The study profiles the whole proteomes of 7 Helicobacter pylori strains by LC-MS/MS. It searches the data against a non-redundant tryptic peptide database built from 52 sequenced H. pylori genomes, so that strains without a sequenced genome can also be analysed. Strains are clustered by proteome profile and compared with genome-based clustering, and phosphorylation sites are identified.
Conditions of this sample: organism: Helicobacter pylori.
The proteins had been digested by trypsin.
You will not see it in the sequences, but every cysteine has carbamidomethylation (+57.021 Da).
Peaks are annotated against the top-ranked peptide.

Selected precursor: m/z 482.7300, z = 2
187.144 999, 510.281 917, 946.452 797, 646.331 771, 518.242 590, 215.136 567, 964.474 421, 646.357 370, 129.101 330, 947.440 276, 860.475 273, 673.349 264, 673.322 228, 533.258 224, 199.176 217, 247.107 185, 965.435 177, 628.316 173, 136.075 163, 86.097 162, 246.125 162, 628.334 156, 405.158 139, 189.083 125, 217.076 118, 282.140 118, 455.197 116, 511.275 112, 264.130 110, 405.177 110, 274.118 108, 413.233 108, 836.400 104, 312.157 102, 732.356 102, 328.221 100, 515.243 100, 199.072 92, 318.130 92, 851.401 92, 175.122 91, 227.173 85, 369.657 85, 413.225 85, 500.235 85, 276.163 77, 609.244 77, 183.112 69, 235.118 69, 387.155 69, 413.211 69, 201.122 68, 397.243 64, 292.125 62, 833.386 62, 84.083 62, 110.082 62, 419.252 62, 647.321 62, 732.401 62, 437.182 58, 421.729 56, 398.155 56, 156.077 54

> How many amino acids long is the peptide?
7 residues.

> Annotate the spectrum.
y1 +R = 175.12; y2 +T = 276.16; y3 +H = 413.23; y4 +P = 510.28; y5 +Y = 673.35; y6 +Y = 836.40; b2 +QY = 292.13; b3 +Y = 455.20; b2-H2O = 274.12; b3-H2O = 437.18; a2 = 264.13; Y immonium = 136.08

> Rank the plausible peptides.
QYYPHTR - 90%